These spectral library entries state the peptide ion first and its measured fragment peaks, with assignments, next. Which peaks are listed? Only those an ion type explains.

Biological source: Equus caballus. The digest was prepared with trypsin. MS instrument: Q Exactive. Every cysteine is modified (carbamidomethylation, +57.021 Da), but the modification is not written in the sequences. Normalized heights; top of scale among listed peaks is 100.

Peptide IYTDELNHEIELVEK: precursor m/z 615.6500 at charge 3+
102.055 10 = imm E
110.072 12 = imm H
129.103 36 = y1-H2O
130.087 18 = y1-NH3
136.076 100 = imm Y
147.113 23 = y1
249.160 32 = a2
258.145 21 = y2-H2O
276.156 18 = y2
346.125 6 = internal-TDE
365.193 5 = internal-LNH
375.225 7 = y3
488.308 6 = y4
784.895 5 = y13^2+
785.395 8 = b13^2+
859.477 5 = y7
866.422 4 = y14^2+
Conf.: 99%

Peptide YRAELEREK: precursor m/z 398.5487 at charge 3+
102.056 39 = imm E
112.087 12 = imm R-NH3
129.103 54 = y1-H2O
130.087 39 = y1-NH3
136.076 100 = imm Y
147.113 34 = y1
258.145 7 = y2-H2O
268.140 5 = internal-ER-H2O
286.151 10 = internal-ER
303.146 32 = b2-NH3
320.172 28 = b2
363.214 8 = a3
374.183 6 = b3-NH3
391.210 12 = b3
415.194 7 = internal-ERE
432.257 15 = y3
459.743 14 = b7^2+
492.257 32 = a4
507.273 6 = y8-NH3^2+
515.787 9 = y8^2+
520.252 57 = b4
524.265 10 = b8^2+
543.290 15 = y4-H2O
544.273 7 = y4-NH3
561.300 28 = y4
633.337 5 = b5
674.383 16 = y5
762.378 7 = b6
Conf.: 99%